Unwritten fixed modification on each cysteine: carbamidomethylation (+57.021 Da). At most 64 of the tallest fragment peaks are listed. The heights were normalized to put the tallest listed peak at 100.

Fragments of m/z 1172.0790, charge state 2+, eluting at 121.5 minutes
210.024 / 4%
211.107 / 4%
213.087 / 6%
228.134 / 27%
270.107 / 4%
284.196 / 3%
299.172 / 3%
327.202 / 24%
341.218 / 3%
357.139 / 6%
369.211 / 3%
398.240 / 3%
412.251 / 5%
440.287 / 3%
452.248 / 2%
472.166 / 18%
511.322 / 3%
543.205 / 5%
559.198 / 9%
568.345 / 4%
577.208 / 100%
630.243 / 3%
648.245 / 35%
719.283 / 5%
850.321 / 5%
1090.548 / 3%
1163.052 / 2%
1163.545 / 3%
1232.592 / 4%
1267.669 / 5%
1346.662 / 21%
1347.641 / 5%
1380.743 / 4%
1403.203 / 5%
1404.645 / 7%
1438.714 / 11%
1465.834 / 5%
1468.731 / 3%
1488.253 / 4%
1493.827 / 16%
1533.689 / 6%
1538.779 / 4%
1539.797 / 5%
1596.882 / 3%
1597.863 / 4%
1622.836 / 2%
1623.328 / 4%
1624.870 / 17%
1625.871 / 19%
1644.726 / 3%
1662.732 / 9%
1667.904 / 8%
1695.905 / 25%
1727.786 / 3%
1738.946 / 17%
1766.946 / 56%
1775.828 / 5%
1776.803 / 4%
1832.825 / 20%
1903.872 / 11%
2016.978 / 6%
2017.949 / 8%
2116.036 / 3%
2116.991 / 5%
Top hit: VQVLAGLEEGDRLLMAAPDGSDS (0.99)
Modifications: none | Formula: C98H163N27O37S | Calculated mass: 2342.1424 Da | Intensity explained: 81% | Cleavages seen: 15 of 22 | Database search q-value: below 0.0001 | From protein: Pyoverdine export membrane fusion protein PvdR (pvdR, Q9I191) | Location: 369-391 | Order not fixed by the main ion series: V1-Q2, G10-D11, P18-S23
Interpreted peaks:
211.11 → b2-NH3+
213.09 → int(PD)
228.13 → b2+
270.11 → int(PDG)
284.20 → int(VLA)
327.20 → b3+
341.22 → int(QVL)
357.14 → int(PDGS)
440.29 → b4+
472.17 → int(PDGSD)
511.32 → b5+
559.20 → y6-H2O+
568.35 → b6+
577.21 → y6+
630.24 → y7-H2O+
648.25 → y7+
719.28 → y8+
850.32 → y9+
1232.59 → y12+
1267.67 → b12+
1380.74 → b13+
1404.65 → y14+
1465.83 → a14+
1493.83 → b14+
1533.69 → y15+
1596.88 → a15+
1624.87 → b15+
1625.87 → b15+ isotope
1644.73 → y16-H2O+
1662.73 → y16+
1667.90 → a16+
1695.91 → b16+
1738.95 → a17+
1766.95 → b17+
1775.83 → y17+
1832.83 → y18+
1903.87 → y19+
2016.98 → y20+
2116.04 → y21+

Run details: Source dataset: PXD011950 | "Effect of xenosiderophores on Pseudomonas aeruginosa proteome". Organism(s): Pseudomonas aeruginosa PAO1. Recorded for this sample: strain: PAO1; material: cell lysate; medium: iron-starvation medium. Proteolysis was carried out with trypsin. MS used: Q Exactive.